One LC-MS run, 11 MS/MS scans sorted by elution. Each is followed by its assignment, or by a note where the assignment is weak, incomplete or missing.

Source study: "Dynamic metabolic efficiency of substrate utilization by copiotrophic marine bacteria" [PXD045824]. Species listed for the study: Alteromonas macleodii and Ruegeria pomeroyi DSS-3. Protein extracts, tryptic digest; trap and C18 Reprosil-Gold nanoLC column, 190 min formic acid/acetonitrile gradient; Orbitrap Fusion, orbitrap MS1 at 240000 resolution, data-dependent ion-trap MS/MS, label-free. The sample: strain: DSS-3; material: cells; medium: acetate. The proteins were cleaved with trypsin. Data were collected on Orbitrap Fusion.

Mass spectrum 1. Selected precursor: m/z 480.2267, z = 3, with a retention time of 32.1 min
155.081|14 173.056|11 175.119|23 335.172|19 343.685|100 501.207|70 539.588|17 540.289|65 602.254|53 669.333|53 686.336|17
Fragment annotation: 175.119 (y(1)+ +R); 540.289 (y(5)+); 669.333 (y(6)+ +E); 335.172 (y(6)++); 501.207 (b(5)+); 602.254 (b(6)+ +T); 155.081 (int GP); 173.056 (int GD)
Sequences that fit: {"RGGDDTPAEGPNPR": "highly likely, 90%"}
Modified residues: none | Mass error: -1.0 ppm | Explained intensity: 70% | Termini: one end was not made by the enzyme

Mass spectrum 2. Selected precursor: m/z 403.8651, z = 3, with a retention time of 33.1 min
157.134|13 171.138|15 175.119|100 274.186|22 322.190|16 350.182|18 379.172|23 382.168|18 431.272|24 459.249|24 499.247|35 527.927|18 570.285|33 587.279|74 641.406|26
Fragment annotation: 175.119 (y(1)+ +R); 587.279 (y(5)+); 322.190 (b(3)+ +HIA); 459.249 (b(4)+ +H)
Sequences that fit: {"HIAHYPEGER as its M+1 isotope": "more likely than not, 80%"}

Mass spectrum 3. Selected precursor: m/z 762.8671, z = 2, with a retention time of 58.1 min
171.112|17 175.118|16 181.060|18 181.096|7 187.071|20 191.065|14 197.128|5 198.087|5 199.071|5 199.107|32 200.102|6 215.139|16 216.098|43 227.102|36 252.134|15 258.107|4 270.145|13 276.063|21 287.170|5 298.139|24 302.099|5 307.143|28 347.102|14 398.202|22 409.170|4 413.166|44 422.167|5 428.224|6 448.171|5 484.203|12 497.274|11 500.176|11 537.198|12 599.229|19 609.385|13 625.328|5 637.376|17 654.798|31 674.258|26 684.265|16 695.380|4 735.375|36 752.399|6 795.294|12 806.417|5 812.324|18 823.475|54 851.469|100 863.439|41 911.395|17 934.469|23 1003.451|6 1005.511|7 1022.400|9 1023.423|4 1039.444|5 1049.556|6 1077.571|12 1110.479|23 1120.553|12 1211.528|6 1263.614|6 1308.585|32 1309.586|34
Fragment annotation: 191.065 (y(2)+ +DG); 448.171 (y(5)+ +ADA); 674.258 (y(7)+ +PE); 428.224 (b(4)+); 695.380 (b(7)+ +PVA); 752.399 (b(8)+ +G); 851.469 (b(9)+ +V); 1077.571 (b(11)+ +PE); 1263.614 (b(13)+ +AD); 735.375 (b(8)-NH3+); 823.475 (a(9)+)
Sequences that fit: {"VDGRPVAGVPEADADG": "highly likely, 90%"}
Modified residues: none | Mass error: -1.3 ppm | Explained intensity: 24% | Termini: one end was not made by the enzyme

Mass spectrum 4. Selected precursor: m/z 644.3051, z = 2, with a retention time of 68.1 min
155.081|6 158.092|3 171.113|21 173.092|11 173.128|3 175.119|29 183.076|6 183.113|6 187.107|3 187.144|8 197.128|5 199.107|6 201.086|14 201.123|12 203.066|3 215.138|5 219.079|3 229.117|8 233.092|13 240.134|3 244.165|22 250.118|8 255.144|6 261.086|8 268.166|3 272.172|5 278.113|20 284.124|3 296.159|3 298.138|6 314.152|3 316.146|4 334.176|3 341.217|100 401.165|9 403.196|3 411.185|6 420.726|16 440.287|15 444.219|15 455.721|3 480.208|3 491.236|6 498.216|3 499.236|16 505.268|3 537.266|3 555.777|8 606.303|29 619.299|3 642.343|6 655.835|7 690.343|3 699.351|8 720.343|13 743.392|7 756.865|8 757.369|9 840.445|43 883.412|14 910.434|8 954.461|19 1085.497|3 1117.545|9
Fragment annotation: 175.119 (y(1)+ +R); 491.236 (y(4)+ +GMQ); 619.299 (y(5)+ +Q); 720.343 (y(6)+ +T); 883.412 (y(7)+ +Y); 954.461 (y(8)+ +A); 1085.497 (y(9)+ +M); 201.123 (b(2)+ +LS); 403.196 (b(4)+ +MA); 158.092 (y(1)-NH3+); 183.113 (b(2)-H2O+); 314.152 (b(3)-H2O+); 173.128 (a(2)+)
Sequences that fit: {"LSMAYTQGMQR as its M+2 isotope": "almost certain, 99%"}
Modified residues: none | Explained intensity: 18%

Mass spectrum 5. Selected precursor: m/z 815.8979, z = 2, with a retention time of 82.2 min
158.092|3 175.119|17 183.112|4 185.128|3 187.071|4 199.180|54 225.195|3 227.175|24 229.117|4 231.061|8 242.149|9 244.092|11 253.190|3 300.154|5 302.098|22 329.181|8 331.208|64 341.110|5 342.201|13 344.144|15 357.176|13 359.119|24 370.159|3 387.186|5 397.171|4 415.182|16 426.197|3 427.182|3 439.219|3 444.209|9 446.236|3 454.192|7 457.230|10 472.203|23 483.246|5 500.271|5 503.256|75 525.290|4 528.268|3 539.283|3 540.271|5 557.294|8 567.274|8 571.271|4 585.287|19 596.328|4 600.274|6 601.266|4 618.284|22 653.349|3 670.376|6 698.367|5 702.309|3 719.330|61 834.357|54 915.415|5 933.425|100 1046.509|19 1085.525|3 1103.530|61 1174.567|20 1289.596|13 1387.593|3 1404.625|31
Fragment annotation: 175.119 (y(1)+ +R); 331.208 (y(3)+ +GV); 446.236 (y(4)+ +D); 503.256 (y(5)+ +G); 618.284 (y(6)+ +N[+0.9840]); 719.330 (y(7)+ +T); 834.357 (y(8)+ +D); 933.425 (y(9)+ +V); 1046.509 (y(10)+ +I); 1103.530 (y(11)+ +G); 1174.567 (y(12)+ +A); 1289.596 (y(13)+ +D); 1404.625 (y(14)+ +D); 227.175 (b(2)+ +LL); 342.201 (b(3)+ +D); 457.230 (b(4)+ +D); 528.268 (b(5)+ +A); 585.287 (b(6)+ +G); 698.367 (b(7)+ +I); 158.092 (y(1)-NH3+); 600.274 (y(6)-H2O+); 702.309 (y(7)-NH3+); 915.415 (y(9)-H2O+); 1085.525 (y(11)-H2O+); 1387.593 (y(14)-NH3+); 439.219 (b(4)-H2O+); 567.274 (b(6)-H2O+); 199.180 (a(2)+); 500.271 (a(5)+); 557.294 (a(6)+); 670.376 (a(7)+); 187.071 (int DA); 229.117 (int LD); 231.061 (int DD); 242.149 (int AGI); 244.092 (int DAG); 302.098 (int DDA); 344.144 (int LDD); 357.176 (int DAGI); 359.119 (int DDAG); 415.182 (int LDDA)
Sequences that fit: {"LLDDAGIVDTN[+0.9840]GDGVR": "almost certain, 99%"}
Modified residues: deamidation on N11 | Mass error: -2.1 ppm | Explained intensity: 87%

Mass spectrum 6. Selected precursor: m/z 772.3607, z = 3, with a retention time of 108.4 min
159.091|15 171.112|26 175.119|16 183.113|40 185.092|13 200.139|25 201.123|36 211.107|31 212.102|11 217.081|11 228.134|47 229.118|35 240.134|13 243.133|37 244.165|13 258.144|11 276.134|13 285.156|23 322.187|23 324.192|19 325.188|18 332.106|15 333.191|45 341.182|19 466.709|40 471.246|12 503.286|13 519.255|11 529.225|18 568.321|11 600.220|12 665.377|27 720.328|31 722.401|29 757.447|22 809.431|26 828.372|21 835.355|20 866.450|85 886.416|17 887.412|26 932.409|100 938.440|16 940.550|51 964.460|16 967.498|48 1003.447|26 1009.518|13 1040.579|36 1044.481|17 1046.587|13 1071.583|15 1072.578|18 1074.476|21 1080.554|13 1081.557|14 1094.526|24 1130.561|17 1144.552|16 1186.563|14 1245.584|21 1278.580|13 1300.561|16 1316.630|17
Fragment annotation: -
Sequences that fit: none found

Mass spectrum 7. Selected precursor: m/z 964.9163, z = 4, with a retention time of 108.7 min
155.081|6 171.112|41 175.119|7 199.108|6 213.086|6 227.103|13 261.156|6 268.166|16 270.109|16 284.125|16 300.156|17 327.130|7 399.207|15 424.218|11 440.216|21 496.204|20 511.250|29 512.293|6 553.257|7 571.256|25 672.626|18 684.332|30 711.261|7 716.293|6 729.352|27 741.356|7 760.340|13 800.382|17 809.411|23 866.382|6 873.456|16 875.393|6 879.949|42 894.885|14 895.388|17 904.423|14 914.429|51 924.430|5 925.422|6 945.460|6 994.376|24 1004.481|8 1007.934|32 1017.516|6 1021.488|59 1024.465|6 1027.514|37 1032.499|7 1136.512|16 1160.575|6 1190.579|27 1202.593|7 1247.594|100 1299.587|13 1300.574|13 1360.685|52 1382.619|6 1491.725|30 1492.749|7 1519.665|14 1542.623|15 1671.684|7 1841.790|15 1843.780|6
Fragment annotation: 261.156 (y(2)+ +NK); 424.218 (y(3)+ +Y); 553.257 (y(4)+ +E); 809.411 (y(7)+ +GAK); 924.430 (y(8)+ +D); 1021.488 (y(9)+ +P); 511.250 (y(9)++); 1136.512 (y(10)+ +D); 1299.587 (y(11)+ +Y); 1519.665 (y(13)+ +GY); 760.340 (y(13)++); 866.382 (y(15)++ +PD); 894.885 (y(16)++ +G); 1007.934 (y(18)++ +PE); 171.112 (b(2)+ +VA); 300.156 (b(3)+ +E); 1841.790 (b(16)+); 1004.481 (y(9)-NH3+); 270.109 (int GPD); 284.125 (int PEG); 327.130 (int GPDG); 399.207 (int GMLP); 496.204 (int PEGPD); 711.261 (int PDGYYD); 895.388 (y(16)++ 13C)
Sequences that fit: {"VAEC[+57.0215]GFDVFERDDGMLPEGPDGYYDPDGAKEYNK as its M+1 isotope": "highly likely, 90%"}
Modified residues: carbamidomethylation on C4 | Explained intensity: 38%

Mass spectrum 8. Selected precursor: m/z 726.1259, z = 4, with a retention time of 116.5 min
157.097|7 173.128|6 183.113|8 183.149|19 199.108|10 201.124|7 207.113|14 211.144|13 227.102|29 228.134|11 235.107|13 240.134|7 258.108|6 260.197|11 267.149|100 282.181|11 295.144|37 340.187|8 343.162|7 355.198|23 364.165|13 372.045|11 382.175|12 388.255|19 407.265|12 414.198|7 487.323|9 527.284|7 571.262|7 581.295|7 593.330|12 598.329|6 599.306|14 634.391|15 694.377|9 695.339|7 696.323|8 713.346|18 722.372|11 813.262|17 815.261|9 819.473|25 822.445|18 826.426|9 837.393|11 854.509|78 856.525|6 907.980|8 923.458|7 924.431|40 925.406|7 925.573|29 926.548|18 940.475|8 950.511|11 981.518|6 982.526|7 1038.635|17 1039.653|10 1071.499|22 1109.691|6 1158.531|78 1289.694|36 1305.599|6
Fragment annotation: 260.197 (y(2)+ +IK); 388.255 (y(4)+ +GA); 487.323 (y(5)+ +V); 634.391 (y(6)+ +F); 819.473 (y(8)+ +GQ); 950.511 (y(9)+ +M); 1289.694 (y(12)+ +PEI); 822.445 (y(15)++ +PEK); 907.980 (y(17)++ +GN); 981.518 (y(18)++ +F); 211.144 (b(2)+ +PL); 282.181 (b(3)+ +A); 599.306 (b(6)+ +TTD); 713.346 (b(7)+ +N); 826.426 (b(8)+ +L); 940.475 (b(9)+ +N); 581.295 (b(6)-H2O+); 695.339 (b(7)-H2O+); 696.323 (b(7)-NH3+); 183.149 (a(2)+); 228.134 (int VGA); 340.187 (int PEI); 343.162 (int DNL); 355.198 (int PEK); 694.377 (int PEKPEI)
Sequences that fit: {"PLATTDNLNFGNPEKPEIMGQFVGAIK": "almost certain, 99%"}
Modified residues: none | Mass error: +0.1 ppm | Explained intensity: 32%

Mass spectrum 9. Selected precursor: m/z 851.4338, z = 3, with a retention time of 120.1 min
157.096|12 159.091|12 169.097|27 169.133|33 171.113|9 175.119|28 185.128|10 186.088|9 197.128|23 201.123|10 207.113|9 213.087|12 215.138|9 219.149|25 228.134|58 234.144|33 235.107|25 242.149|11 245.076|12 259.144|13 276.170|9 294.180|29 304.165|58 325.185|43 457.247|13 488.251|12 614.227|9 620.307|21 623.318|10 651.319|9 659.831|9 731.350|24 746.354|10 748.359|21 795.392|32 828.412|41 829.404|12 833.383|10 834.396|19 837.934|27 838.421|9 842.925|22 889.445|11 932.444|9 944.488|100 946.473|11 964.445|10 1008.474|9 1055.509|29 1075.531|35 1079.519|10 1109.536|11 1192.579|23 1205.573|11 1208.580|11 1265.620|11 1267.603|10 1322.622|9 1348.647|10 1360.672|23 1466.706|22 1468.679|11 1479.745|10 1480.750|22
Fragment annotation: 294.180 (y(2)+ +FK); 457.247 (y(3)+ +Y); 620.307 (y(4)+ +Y); 748.359 (y(5)+ +Q); 944.488 (y(7)+ +PV); 157.096 (b(2)+ +VG); 304.165 (b(3)+ +F); 1265.620 (b(11)+); 1479.745 (b(13)+ +TL); 1055.509 (y(8)-NH3+); 1348.647 (b(12)-H2O+); 795.392 (b(14)-H2O++); 276.170 (a(3)+); 325.185 (int QPV); 488.251 (int PVQY); 1480.750 (b(13)+ 13C)
Sequences that fit: {"VGFVGLYRDEETLQPVQYYFK as its M+1 isotope": "highly likely, 85%"}
Modified residues: none | Explained intensity: 35%

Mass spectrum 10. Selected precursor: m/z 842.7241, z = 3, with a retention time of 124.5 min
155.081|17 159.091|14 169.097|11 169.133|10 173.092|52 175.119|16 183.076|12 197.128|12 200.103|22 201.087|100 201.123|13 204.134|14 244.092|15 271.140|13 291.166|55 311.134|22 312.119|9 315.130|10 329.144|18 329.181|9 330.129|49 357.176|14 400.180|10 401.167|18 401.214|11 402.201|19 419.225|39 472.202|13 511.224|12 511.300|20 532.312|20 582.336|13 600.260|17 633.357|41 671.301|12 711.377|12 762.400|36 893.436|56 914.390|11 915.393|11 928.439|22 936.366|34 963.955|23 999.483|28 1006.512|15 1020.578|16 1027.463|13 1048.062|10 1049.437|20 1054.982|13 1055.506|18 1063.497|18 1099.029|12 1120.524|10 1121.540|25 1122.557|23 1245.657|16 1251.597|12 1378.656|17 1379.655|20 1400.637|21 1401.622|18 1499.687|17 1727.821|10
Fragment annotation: 204.134 (y(2)+ +GK); 291.166 (y(3)+ +S); 419.225 (y(4)+ +Q); 532.312 (y(5)+ +I); 633.357 (y(6)+ +T); 762.400 (y(7)+ +E); 893.436 (y(8)+ +M); 1006.512 (y(9)+ +L); 1121.540 (y(10)+ +D); 1378.656 (y(13)+ +GAE); 1727.821 (y(16)+ +D[+21.9819]IV); 928.439 (y(18)++ +GA); 963.955 (y(19)++ +A); 999.483 (y(20)++ +A); 1063.497 (y(21)++ +Q); 1099.029 (y(22)++ +A); 201.087 (b(2)+ +AE); 330.129 (b(3)+ +E); 401.167 (b(4)+ +A); 600.260 (b(6)+ +QA); 671.301 (b(7)+ +A); 936.366 (b(10)+ +GAD[+21.9819]); 1049.437 (b(11)+ +I); 401.214 (y(4)-H2O+); 402.201 (y(4)-NH3+); 1054.982 (y(21)-NH3++); 183.076 (b(2)-H2O+); 312.119 (b(3)-H2O+); 511.224 (b(5)-H2O+); 173.092 (a(2)+); 200.103 (int AQ); 271.140 (int AQA); 311.134 (int EAQ-H2O); 329.144 (int EAQ); 329.181 (int IQS); 357.176 (int VGAE); 400.180 (int EAQA); 1379.655 (y(13)+ 13C)
Sequences that fit: {"AEEAQAAGADIVGAEDLMETIQSGK plus a sodium ion in place of a proton (+21.982 Da), site not determined": "highly likely, 90%"}

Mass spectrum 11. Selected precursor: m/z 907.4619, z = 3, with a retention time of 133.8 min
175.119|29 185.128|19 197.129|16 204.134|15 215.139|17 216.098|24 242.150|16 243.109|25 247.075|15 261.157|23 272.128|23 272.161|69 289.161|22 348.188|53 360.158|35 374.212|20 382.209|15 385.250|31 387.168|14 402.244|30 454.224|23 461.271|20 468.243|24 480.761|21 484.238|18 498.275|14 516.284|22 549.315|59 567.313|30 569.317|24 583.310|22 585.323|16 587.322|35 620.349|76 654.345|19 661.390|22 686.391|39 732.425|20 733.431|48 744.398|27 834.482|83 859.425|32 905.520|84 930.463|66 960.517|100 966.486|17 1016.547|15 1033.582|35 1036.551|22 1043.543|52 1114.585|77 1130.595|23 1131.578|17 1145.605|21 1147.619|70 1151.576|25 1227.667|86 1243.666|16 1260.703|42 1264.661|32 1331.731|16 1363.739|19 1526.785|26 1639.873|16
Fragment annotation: 204.134 (y(2)+ +GK); 261.157 (y(3)+ +G); 348.188 (y(4)+ +S); 461.271 (y(5)+ +I); 661.390 (y(7)+ +SL); 732.425 (y(8)+ +A); 960.517 (y(10)+ +PM); 480.761 (y(10)++); 1145.605 (y(12)+ +GQ); 484.238 (b(5)+); 583.310 (b(6)+ +V); 654.345 (b(7)+ +A); 1131.578 (b(12)+); 859.425 (y(17)-NH3++); 966.486 (b(11)-H2O+); 242.150 (int VAA); 272.161 (int ASL); 387.168 (int PMAS); 733.431 (y(8)+ 13C)
Sequences that fit: {"APSEVVAATSAFLQNSGQPMASLISGGK as its M+2 isotope": "more likely than not, 65%", "APSEVVAATSAFLQN[+0.9840]SGQPMASLISGGK as its M+1 isotope": "less likely, 15%", "APSEVVAATSAFLQ[+0.9840]NSGQPMASLISGGK as its M+1 isotope": "less likely, 10%"}
The 1 Da shift has two readings: isotope or deamidation.